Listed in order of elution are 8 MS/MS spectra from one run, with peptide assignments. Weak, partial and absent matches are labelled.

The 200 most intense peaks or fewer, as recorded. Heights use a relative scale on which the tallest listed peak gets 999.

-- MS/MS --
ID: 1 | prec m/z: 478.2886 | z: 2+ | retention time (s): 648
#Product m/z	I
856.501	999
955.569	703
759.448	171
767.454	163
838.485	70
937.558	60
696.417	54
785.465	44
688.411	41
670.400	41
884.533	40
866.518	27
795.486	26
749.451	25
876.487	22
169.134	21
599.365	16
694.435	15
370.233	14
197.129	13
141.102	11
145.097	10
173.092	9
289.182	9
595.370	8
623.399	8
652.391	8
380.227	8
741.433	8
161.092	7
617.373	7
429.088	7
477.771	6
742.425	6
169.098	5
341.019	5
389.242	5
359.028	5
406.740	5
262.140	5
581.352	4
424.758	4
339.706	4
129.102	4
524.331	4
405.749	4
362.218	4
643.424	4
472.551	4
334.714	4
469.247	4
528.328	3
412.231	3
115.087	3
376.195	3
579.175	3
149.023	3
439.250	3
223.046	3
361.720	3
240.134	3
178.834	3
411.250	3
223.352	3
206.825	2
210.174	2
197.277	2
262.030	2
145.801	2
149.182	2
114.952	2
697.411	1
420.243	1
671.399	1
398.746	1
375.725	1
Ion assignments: 161.092: y2 +AA, 262.140: y3 +T, 617.373: y6 +RKA, 688.411: y7 +A, 759.448: y8 +A, 380.227: y8(2+), 856.501: y9 +P, 197.129: b2 +VP, 623.399: b6, 694.435: b7 +A, 795.486: b8 +T, 866.518: b9 +A, 599.365: y6-H2O, 670.400: y7-H2O, 741.433: y8-H2O, 742.425: y8-NH3, 838.485: y9-H2O, 420.243: y9-NH3(2+), 389.242: b8-H2O(2+), 424.758: b9-H2O(2+), 169.134: a2, 955.569: parent, 141.102: internal PA-CO, 145.097: internal AT-CO, 169.098: internal PA, 173.092: internal AT, 240.134: internal PAA, 524.331: internal PAARK, 595.370: internal PAARKA, 671.399: y7-H2O iso1
Suggested sequence: VPAARKATAA
Estimated confidence: 0.99

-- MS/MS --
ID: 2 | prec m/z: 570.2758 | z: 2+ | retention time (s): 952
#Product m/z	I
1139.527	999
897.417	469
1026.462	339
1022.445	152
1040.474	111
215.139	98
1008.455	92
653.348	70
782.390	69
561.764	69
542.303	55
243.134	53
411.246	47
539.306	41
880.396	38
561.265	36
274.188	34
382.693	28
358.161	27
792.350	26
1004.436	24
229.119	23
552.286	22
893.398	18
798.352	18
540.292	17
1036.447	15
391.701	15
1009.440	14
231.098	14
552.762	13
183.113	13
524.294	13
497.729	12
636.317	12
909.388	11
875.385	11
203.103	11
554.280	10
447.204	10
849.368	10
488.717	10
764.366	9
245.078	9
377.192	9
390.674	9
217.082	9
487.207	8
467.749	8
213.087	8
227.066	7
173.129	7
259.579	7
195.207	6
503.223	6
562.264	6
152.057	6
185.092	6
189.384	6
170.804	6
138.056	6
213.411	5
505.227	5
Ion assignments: 274.188: y2 +RV, 411.246: y3 +H, 539.306: y4 +Q, 653.348: y5 +N, 782.390: y6 +E, 391.701: y6(2+), 897.417: y7 +D, 1026.462: y8 +E, 243.134: b2 +IE, 358.161: b3 +D, 487.207: b4 +E, 636.317: y5-NH3, 382.693: y6-H2O(2+), 880.396: y7-NH3, 1008.455: y8-H2O, 1009.440: y8-NH3, 503.223: b8-NH3(2+), 215.139: a2, 561.265: parent-H2O(2+), 561.764: parent-NH3(2+), 217.082: internal ED-CO, 227.066: internal ED-H2O, 245.078: internal ED, 562.264: parent-NH3(2+) iso1
Suggested sequence: IEDENQHRV
Estimated confidence: 0.99

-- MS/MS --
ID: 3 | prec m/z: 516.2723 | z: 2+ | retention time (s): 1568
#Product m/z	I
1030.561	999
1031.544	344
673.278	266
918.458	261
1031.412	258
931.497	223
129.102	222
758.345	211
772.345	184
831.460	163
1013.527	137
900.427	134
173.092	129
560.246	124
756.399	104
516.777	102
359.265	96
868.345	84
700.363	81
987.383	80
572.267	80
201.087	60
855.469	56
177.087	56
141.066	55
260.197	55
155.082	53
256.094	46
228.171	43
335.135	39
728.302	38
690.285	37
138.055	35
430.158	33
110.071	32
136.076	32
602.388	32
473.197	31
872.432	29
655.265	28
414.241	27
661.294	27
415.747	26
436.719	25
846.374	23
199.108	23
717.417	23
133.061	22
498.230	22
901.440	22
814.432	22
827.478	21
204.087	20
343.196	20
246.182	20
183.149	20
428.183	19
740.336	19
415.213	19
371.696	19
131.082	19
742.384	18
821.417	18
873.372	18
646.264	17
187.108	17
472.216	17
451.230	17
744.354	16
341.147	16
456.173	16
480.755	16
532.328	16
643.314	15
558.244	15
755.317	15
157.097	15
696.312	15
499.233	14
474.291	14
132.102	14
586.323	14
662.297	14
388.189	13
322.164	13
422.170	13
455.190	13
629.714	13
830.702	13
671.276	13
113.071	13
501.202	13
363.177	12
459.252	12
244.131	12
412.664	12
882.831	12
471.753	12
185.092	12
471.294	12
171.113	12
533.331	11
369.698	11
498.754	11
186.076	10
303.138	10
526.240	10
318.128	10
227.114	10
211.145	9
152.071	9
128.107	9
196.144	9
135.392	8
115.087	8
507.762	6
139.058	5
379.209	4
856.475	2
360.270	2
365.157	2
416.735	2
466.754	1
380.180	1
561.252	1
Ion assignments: 132.102: y1 +I, 260.197: y2 +K, 359.265: y3 +V, 474.291: y4 +D, 602.388: y5 +K, 717.417: y6 +D, 831.460: y7 +N, 480.755: y8(2+) +E, 201.087: b2 +AE, 430.158: b4 +ND, 673.278: b6 +KD, 772.345: b7 +V, 814.432: y7-NH3, 471.753: y8-H2O(2+), 655.265: b6-H2O, 755.317: b7-NH3, 173.092: a2, 744.354: a7, 507.762: parent-NH3(2+), 1031.544: parent, 343.196: internal KDV, 471.294: internal KDVK, 473.197: internal NDKD, 360.270: y3 iso1
Suggested sequence: AENDKDVKI
Estimated confidence: 0.99

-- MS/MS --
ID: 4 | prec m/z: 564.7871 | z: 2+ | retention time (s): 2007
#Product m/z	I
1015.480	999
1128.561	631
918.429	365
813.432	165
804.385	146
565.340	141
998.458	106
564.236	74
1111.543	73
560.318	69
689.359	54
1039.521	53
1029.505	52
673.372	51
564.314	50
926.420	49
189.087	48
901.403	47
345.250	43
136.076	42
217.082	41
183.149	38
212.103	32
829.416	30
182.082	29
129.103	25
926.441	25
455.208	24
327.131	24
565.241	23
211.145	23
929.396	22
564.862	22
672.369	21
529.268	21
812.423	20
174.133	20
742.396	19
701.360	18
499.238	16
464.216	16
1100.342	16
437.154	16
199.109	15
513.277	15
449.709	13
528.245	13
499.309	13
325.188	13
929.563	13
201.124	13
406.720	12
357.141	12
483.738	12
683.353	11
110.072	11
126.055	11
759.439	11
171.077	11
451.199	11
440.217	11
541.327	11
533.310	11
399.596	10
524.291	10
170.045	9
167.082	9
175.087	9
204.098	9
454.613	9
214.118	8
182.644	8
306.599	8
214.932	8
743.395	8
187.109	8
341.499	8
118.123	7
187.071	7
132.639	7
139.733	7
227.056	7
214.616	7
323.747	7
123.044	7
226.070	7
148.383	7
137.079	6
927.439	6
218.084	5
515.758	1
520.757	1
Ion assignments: 204.098: y2 +NA, 560.318: y5 +TRV, 689.359: y6 +E, 804.385: y7 +D, 918.429: y8 +N, 1015.480: y9 +P, 211.145: b2 +LP, 325.188: b3 +N, 440.217: b4 +D, 1039.521: b9, 187.071: y2-NH3, 901.403: y8-NH3, 998.458: y9-NH3, 499.238: y9-H2O(2+), 183.149: a2, 1128.561: parent, 212.103: internal PN, 214.118: internal VN, 327.131: internal PND
Suggested sequence: LPNDETRVNA
Estimated confidence: 0.99

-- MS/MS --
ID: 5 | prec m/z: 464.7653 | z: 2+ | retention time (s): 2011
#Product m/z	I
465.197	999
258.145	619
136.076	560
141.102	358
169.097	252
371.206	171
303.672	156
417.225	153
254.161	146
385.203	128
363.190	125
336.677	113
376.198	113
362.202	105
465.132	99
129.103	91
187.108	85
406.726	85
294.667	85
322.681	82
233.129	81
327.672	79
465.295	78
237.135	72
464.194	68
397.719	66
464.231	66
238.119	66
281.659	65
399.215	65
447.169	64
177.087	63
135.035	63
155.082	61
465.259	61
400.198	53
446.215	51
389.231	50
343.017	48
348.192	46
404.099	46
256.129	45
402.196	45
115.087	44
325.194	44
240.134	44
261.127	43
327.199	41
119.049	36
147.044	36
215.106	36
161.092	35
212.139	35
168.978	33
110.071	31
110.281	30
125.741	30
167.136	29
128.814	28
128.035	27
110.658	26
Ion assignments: 187.108: y2 +PA, 258.145: b2 +KE, 402.196: b4 +GS, 169.097: y2-H2O, 240.134: b2-H2O
Suggested sequence: KEGSRLAPA
Estimated confidence: 0.45
Competing matches: another sequence or form - 0.55

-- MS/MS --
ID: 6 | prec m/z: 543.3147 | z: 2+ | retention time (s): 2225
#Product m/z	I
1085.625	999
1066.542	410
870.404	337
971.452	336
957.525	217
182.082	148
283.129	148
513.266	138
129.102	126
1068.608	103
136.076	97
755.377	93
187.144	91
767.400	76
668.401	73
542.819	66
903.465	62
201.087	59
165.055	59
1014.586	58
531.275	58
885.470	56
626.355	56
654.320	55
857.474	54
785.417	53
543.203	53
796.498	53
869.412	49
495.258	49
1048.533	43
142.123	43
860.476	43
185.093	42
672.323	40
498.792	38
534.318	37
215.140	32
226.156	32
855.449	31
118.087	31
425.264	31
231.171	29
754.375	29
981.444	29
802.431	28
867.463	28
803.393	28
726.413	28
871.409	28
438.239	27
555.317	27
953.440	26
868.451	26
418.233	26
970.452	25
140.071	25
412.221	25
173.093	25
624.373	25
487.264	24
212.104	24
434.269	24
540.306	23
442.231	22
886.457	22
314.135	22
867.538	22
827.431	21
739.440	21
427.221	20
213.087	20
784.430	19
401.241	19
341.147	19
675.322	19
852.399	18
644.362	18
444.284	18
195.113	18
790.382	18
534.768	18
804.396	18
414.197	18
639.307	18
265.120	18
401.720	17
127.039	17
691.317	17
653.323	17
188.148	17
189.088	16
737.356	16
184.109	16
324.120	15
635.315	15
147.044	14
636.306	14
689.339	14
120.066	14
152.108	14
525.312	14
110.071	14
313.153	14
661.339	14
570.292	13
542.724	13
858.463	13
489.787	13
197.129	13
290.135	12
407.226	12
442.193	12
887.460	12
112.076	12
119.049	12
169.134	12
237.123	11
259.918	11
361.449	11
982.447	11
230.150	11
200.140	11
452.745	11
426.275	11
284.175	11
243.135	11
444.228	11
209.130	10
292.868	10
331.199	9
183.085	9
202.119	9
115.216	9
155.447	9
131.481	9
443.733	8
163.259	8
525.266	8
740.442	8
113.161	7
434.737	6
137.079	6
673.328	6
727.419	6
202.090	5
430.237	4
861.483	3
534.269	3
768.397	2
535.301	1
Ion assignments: 290.135: y3 +AEA, 418.233: y4 +K, 860.476: y8, 957.525: y9 +P, 226.156: b2 +KP, 442.231: b4 +SE, 555.317: b5 +L, 668.401: b6 +L, 796.498: b7 +K, 867.538: b8 +A, 434.269: b8(2+), 498.792: b9(2+) +E, 201.087: y2-H2O, 209.130: b2-NH3, 425.264: b8-H2O(2+), 489.787: b9-H2O(2+), 1085.625: parent, 202.090: y2-H2O iso1, 861.483: y8 iso1
Suggested sequence: KPSELLKAEA
Estimated confidence: 0.90

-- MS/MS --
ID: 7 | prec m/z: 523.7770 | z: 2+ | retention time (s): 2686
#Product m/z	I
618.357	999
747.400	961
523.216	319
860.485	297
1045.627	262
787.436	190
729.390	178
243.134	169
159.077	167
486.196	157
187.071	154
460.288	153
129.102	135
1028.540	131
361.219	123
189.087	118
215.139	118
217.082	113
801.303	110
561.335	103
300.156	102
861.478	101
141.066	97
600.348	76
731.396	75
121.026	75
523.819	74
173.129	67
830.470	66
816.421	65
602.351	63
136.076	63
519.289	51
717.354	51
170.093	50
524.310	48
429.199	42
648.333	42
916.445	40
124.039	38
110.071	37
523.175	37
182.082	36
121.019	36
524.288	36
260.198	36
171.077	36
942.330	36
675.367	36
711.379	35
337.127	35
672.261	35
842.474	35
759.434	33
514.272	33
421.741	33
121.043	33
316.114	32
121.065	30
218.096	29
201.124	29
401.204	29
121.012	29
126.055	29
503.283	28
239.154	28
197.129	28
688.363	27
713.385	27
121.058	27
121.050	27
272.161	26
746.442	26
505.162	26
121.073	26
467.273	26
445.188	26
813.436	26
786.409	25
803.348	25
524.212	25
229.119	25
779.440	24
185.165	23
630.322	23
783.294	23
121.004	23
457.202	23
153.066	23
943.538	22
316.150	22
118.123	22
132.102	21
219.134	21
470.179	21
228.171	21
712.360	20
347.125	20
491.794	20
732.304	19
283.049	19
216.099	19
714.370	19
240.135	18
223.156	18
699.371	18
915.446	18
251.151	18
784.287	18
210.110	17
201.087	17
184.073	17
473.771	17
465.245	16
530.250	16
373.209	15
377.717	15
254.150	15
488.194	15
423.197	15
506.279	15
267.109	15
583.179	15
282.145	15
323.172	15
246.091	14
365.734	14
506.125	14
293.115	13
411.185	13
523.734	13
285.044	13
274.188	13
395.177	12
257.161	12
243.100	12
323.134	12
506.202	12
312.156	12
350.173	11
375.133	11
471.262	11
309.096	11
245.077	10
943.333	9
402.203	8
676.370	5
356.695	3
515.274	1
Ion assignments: 274.188: y2 +RV, 361.219: y3 +S, 460.288: y4 +V, 561.335: y5 +T, 618.357: y6 +G, 747.400: y7 +E, 860.485: y8 +I, 187.071: b2 +GE, 300.156: b3 +I, 429.199: b4 +E, 257.161: y2-NH3, 600.348: y6-H2O, 729.390: y7-H2O, 842.474: y8-H2O, 421.741: y8-H2O(2+), 282.145: b3-H2O, 411.185: b4-H2O, 159.077: a2, 272.161: a3, 401.204: a4, 173.129: internal TV-CO, 201.124: internal TV, 215.139: internal EI-CO, 243.134: internal EI
Suggested sequence: GEIEGTVSRV
Estimated confidence: 0.99

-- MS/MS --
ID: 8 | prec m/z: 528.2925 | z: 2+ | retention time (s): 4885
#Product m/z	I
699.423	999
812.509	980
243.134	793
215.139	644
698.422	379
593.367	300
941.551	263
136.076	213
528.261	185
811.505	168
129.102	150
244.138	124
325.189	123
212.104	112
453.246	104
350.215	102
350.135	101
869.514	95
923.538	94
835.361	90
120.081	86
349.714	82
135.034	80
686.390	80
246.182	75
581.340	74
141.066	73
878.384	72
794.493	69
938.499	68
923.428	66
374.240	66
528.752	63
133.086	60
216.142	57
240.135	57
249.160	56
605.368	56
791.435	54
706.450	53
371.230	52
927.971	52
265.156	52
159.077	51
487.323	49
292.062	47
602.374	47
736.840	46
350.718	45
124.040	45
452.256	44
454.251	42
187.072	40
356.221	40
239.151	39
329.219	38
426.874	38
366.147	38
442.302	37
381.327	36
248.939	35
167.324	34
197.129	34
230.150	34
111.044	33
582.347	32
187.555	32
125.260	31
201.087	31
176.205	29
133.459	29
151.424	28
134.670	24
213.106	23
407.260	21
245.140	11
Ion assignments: 265.156: y2 +FV, 593.367: y5 +TKV, 706.450: y6 +I, 869.514: y7 +Y, 187.072: b2 +GE, 350.135: b3 +Y, 791.435: b7, 938.499: b8 +F, 159.077: a2, 120.081: imm. F, 136.076: imm. Y
Suggested sequence: GEYITKVFV
Estimated confidence: 0.90
Apparently also in the isolation window: IELPNIQKV [z=2] - 243.134: b2, 246.182: y2, 356.221: b3, 374.240: y3, 487.323: y4, 698.422: y6, 811.505: y7

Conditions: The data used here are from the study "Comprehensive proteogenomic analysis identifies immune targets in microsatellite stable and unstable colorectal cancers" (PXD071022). Biological source: Homo sapiens. The peptides were measured without protease digestion. Measurements were performed with Orbitrap Ascend as the instrument.